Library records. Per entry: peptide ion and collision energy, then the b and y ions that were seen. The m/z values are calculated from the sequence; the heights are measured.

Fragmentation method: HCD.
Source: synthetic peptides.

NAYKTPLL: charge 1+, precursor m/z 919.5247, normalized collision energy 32
<peaks>
- pic 186.087 / 32 "b2"
- pic 245.186 / 5 "y2"
- pic 342.239 / 23 "y3"
- pic 349.151 / 72 "b3"
- pic 443.286 / 15 "y4"
- pic 477.246 / 19 "b4"
- pic 571.381 / 10 "y5"
- pic 578.293 / 100 "b5"
- pic 675.346 / 3 "b6"
- pic 734.445 / 3 "y6"
- pic 788.430 / 4 "b7"
</peaks>

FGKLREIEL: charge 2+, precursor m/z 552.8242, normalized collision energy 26
<peaks>
- pic 132.102 / 12 "y1"
- pic 205.097 / 5 "b2"
- pic 261.145 / 7 "y2"
- pic 333.192 / 4 "b3"
- pic 366.214 / 3 "b6^2"
- pic 374.229 / 1 "y3"
- pic 422.756 / 20 "b7^2"
- pic 446.276 / 5 "b4"
- pic 450.779 / 23 "y7^2"
- pic 479.290 / 29 "y8^2"
- pic 487.277 / 100 "b8^2"
- pic 602.377 / 3 "b5"
- pic 659.372 / 12 "y5"
- pic 731.420 / 7 "b6"
- pic 772.456 / 25 "y6"
- pic 844.504 / 30 "b7"
- pic 900.551 / 6 "y7"
- pic 957.573 / 12 "y8"
- pic 973.547 / 17 "b8"
</peaks>

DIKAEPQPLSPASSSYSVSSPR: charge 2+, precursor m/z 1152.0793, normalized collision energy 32
<peaks>
- pic 175.119 / 5 "y1"
- pic 229.118 / 5 "b2"
- pic 272.172 / 12 "y2"
- pic 357.213 / 8 "b3"
- pic 359.204 / 4 "y3"
- pic 428.250 / 46 "b4"
- pic 446.236 / 10 "y4"
- pic 545.304 / 6 "y5"
- pic 557.293 / 89 "b5"
- pic 632.336 / 6 "y6"
- pic 761.381 / 18 "y15^2"
- pic 782.404 / 28 "b7"
- pic 795.400 / 4 "y7"
- pic 873.936 / 21 "y17^2"
- pic 882.432 / 7 "y8"
- pic 969.464 / 7 "y9"
- pic 992.541 / 7 "b9"
- pic 1038.024 / 14 "y20^2"
- pic 1056.496 / 10 "y10"
- pic 1079.573 / 10 "b10"
- pic 1094.566 / 11 "y21^2"
- pic 1127.533 / 4 "y11"
- pic 1224.585 / 76 "y12"
- pic 1311.618 / 35 "y13"
- pic 1424.702 / 7 "y14"
- pic 1521.754 / 91 "y15"
- pic 1649.813 / 6 "y16"
- pic 1746.866 / 100 "y17"
- pic 1875.908 / 11 "y18"
- pic 1946.945 / 7 "y19"
</peaks>

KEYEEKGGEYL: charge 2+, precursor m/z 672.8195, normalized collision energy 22
<peaks>
- pic 258.145 / 10 "b2"
- pic 295.165 / 26 "y2"
- pic 421.208 / 9 "b3"
- pic 525.741 / 14 "b9^2"
- pic 538.251 / 7 "y5"
- pic 550.251 / 15 "b4"
- pic 607.272 / 100 "b10^2"
- pic 666.346 / 12 "y6"
- pic 679.293 / 17 "b5"
- pic 795.388 / 18 "y7"
- pic 807.388 / 16 "b6"
- pic 924.431 / 9 "y8"
- pic 1050.474 / 22 "b9"
- pic 1087.494 / 53 "y9"
- pic 1216.537 / 61 "y10"
</peaks>

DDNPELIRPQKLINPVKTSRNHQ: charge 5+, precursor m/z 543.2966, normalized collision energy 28
<peaks>
- pic 147.076 / 60 "y1"
- pic 231.061 / 81 "b2"
- pic 284.135 / 3 "y2"
- pic 345.104 / 23 "b3"
- pic 356.197 / 6 "y9^3"
- pic 371.683 / 7 "y6^2"
- pic 435.731 / 13 "y7^2"
- pic 436.230 / 5 "b11^3"
- pic 469.600 / 4 "y12^3"
- pic 485.265 / 5 "y8^2"
- pic 533.791 / 30 "y9^2"
- pic 587.336 / 10 "y15^3"
- pic 590.813 / 18 "y10^2"
- pic 639.369 / 21 "y16^3"
- pic 641.311 / 11 "y5"
- pic 647.355 / 17 "y11^2"
- pic 677.064 / 52 "y17^3"
- pic 703.897 / 11 "y12^2"
- pic 714.759 / 100 "y18^3"
- pic 742.359 / 19 "y6"
- pic 757.773 / 70 "y19^3"
- pic 790.124 / 18 "y20^3"
- pic 870.454 / 26 "y7"
</peaks>

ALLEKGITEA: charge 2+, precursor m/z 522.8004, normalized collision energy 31
<peaks>
- pic 185.128 / 75 "b2"
- pic 219.098 / 9 "y2"
- pic 298.213 / 12 "b3"
- pic 320.145 / 10 "y3"
- pic 427.255 / 9 "b4"
- pic 430.740 / 4 "y8^2"
- pic 490.251 / 3 "y5"
- pic 555.350 / 6 "b5"
- pic 612.372 / 16 "b6"
- pic 618.346 / 36 "y6"
- pic 725.456 / 20 "b7"
- pic 747.388 / 44 "y7"
- pic 826.503 / 17 "b8"
- pic 860.472 / 100 "y8"
- pic 955.546 / 7 "b9"
- pic 973.556 / 4 "y9"
</peaks>

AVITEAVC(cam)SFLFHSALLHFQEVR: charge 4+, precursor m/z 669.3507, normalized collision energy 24
<peaks>
- pic 171.113 / 50 "b2"
- pic 175.119 / 2 "y1"
- pic 274.187 / 6 "y2"
- pic 284.197 / 18 "b3"
- pic 385.245 / 8 "b4"
- pic 408.212 / 2 "y6^2"
- pic 495.265 / 2 "y12^3"
- pic 514.287 / 7 "b5"
- pic 521.296 / 2 "y8^2"
- pic 531.289 / 2 "y4"
- pic 532.960 / 2 "y13^3"
- pic 581.982 / 2 "y14^3"
- pic 585.324 / 5 "b6"
- pic 600.330 / 4 "y10^2"
- pic 610.993 / 4 "y15^3"
- pic 664.337 / 29 "y16^3"
- pic 668.860 / 11 "y11^2"
- pic 678.357 / 4 "y5"
- pic 684.393 / 1 "b7"
- pic 697.359 / 34 "y17^3"
- pic 721.039 / 59 "y18^3"
- pic 742.394 / 11 "y12^2"
- pic 758.058 / 16 "b20^3"
- pic 764.053 / 40 "y19^3"
- pic 797.735 / 100 "y20^3"
- pic 798.936 / 8 "y13^2"
- pic 815.416 / 5 "y6"
- pic 835.430 / 58 "y21^3"
- pic 872.470 / 8 "y14^2"
- pic 915.986 / 18 "y15^2"
- pic 928.500 / 3 "y7"
- pic 996.001 / 47 "y16^2"
- pic 1045.536 / 14 "y17^2"
- pic 1081.054 / 14 "y18^2"
- pic 1145.576 / 9 "y19^2"
- pic 1196.099 / 4 "y20^2"
</peaks>

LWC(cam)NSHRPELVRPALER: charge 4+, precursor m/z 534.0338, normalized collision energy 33
<peaks>
- pic 175.119 / 7 "y1"
- pic 300.171 / 7 "b2"
- pic 445.933 / 1 "y11^3"
- pic 460.201 / 1 "b3"
- pic 477.298 / 4 "y8^2"
- pic 477.722 / 1 "b7^2"
- pic 491.620 / 2 "y12^3"
- pic 520.630 / 4 "y13^3"
- pic 558.645 / 13 "y14^3"
- pic 585.336 / 4 "y5"
- pic 590.346 / 5 "y10^2"
- pic 611.988 / 100 "y15^3"
- pic 674.015 / 56 "y16^3"
</peaks>

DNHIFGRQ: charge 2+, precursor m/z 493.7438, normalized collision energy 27
<peaks>
- pic 147.076 / 10 "y1"
- pic 230.077 / 4 "b2"
- pic 360.199 / 19 "y3"
- pic 367.136 / 61 "b3"
- pic 379.209 / 83 "y6^2"
- pic 420.709 / 11 "b7^2"
- pic 436.230 / 36 "y7^2"
- pic 480.220 / 30 "b4"
- pic 507.267 / 100 "y4"
- pic 620.352 / 67 "y5"
- pic 627.289 / 6 "b5"
- pic 757.410 / 12 "y6"
- pic 840.411 / 2 "b7"
</peaks>

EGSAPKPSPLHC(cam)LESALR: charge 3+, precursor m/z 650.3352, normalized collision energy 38
<peaks>
- pic 175.119 / 44 "y1"
- pic 187.071 / 9 "b2"
- pic 274.103 / 16 "b3"
- pic 288.203 / 6 "y2"
- pic 345.140 / 3 "b4"
- pic 359.240 / 2 "y3"
- pic 446.272 / 29 "y4"
- pic 493.248 / 46 "y8^2"
- pic 549.790 / 7 "y9^2"
- pic 575.315 / 32 "y5"
- pic 598.316 / 40 "y10^2"
- pic 631.303 / 6 "b12^2"
- pic 641.832 / 18 "y11^2"
- pic 688.399 / 50 "y6"
- pic 690.359 / 39 "y12^2"
- pic 754.406 / 12 "y13^2"
- pic 802.932 / 8 "y14^2"
- pic 831.401 / 10 "b16^2"
- pic 848.429 / 100 "y7"
- pic 964.510 / 18 "b10"
- pic 985.488 / 45 "y8"
- pic 1098.572 / 7 "y9"
- pic 1195.625 / 15 "y10"
- pic 1282.657 / 3 "y11"
- pic 1379.710 / 19 "y12"
</peaks>

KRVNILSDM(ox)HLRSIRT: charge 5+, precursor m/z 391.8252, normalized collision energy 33
<peaks>
- pic 120.066 / 9 "y1"
- pic 192.640 / 1 "b3^2"
- pic 249.161 / 2 "y6^3"
- pic 249.661 / 3 "b4^2"
- pic 276.167 / 5 "y2"
- pic 285.203 / 5 "b2"
- pic 294.847 / 39 "y7^3"
- pic 306.203 / 10 "b5^2"
- pic 316.696 / 17 "y5^2"
- pic 343.859 / 22 "y8^3"
- pic 362.745 / 5 "b6^2"
- pic 373.238 / 88 "y6^2"
- pic 382.201 / 5 "y9^3"
- pic 384.272 / 9 "b3"
- pic 389.251 / 9 "y3"
- pic 406.261 / 3 "b7^2"
- pic 411.212 / 21 "y10^3"
- pic 441.767 / 100 "y7^2"
- pic 448.907 / 5 "y11^3"
- pic 463.775 / 11 "b8^2"
- pic 476.283 / 13 "y4"
- pic 498.315 / 18 "b4"
- pic 515.285 / 15 "y8^2"
- pic 572.798 / 11 "y9^2"
- pic 611.399 / 13 "b5"
- pic 616.314 / 48 "y10^2"
- pic 672.856 / 9 "y11^2"
</peaks>

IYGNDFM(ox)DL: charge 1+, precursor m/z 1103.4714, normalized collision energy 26
<peaks>
- pic 394.164 / 77 "y3"
- pic 541.233 / 31 "y4"
- pic 563.246 / 54 "b5"
- pic 710.314 / 37 "b6"
- pic 770.303 / 34 "y6"
- pic 827.324 / 100 "y7"
- pic 972.377 / 76 "b8"
- pic 990.387 / 52 "y8"
</peaks>

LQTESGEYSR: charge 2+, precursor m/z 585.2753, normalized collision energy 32
<peaks>
- pic 175.119 / 4 "y1"
- pic 242.150 / 21 "b2"
- pic 262.151 / 4 "y2"
- pic 343.198 / 3 "b3"
- pic 425.214 / 9 "y3"
- pic 554.257 / 3 "y4"
- pic 611.278 / 13 "y5"
- pic 698.310 / 32 "y6"
- pic 827.353 / 21 "y7"
- pic 928.401 / 100 "y8"
- pic 1056.459 / 3 "y9"
</peaks>